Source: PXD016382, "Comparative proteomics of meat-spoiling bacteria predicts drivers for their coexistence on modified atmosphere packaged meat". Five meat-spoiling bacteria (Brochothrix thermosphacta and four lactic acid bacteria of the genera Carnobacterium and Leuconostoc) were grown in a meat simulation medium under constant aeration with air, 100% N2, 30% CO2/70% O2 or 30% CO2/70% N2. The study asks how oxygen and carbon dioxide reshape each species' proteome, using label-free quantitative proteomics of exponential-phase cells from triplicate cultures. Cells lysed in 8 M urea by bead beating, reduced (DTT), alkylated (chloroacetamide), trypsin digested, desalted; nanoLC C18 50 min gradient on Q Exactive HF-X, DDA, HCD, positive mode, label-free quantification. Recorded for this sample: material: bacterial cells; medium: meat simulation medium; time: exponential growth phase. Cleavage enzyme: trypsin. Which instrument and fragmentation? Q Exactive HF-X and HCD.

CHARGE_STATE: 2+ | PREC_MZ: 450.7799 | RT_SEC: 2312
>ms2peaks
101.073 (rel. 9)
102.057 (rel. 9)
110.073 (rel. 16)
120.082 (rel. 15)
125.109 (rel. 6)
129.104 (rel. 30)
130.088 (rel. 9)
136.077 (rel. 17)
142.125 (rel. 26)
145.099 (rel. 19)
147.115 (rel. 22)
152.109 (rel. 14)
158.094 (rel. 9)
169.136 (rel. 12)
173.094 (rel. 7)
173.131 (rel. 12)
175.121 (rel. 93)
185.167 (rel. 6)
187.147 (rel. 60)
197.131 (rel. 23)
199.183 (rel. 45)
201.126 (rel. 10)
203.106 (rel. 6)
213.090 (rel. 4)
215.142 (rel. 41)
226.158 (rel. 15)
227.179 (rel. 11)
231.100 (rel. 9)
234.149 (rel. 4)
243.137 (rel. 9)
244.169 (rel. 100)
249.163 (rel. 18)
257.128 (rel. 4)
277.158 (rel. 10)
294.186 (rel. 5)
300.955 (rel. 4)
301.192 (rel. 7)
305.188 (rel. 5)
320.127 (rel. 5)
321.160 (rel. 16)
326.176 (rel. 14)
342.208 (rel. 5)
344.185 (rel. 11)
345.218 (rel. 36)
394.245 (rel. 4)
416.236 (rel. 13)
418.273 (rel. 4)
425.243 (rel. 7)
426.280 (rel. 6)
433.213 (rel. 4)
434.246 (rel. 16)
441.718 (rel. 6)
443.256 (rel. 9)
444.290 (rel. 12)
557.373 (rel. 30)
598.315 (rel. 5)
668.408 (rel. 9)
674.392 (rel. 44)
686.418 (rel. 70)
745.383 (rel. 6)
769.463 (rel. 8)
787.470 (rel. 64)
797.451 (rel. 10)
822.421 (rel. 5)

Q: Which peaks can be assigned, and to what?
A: y1 (147.12), y2 (244.17), y3 (345.22), y4 (444.29), y5 (557.37), y6 (686.42), y7 (787.47), b2 (215.14), b3 (344.19), y1-H2O (129.10), y1-NH3 (130.09), y2-H2O (226.16), y4-H2O (426.28), y6-H2O (668.41), y7-H2O (769.46), b2-H2O (197.13), b3-H2O (326.18), a2 (187.15), internal-VT-CO (173.13), internal-VT (201.13), internal-TE-CO (203.11), internal-TE-H2O (213.09), internal-TE (231.10), internal-EL (243.14), internal-ELV (342.21), internal-TELV (443.26), imm. E (102.06)

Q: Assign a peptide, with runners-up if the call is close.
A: {"LTELVTPK": "99%"}

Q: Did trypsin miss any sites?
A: Count: 0.

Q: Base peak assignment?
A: The peak at m/z 244.169 is y2: the last 2 residues (PK), charge 1+.

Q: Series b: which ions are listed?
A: b2 and b3.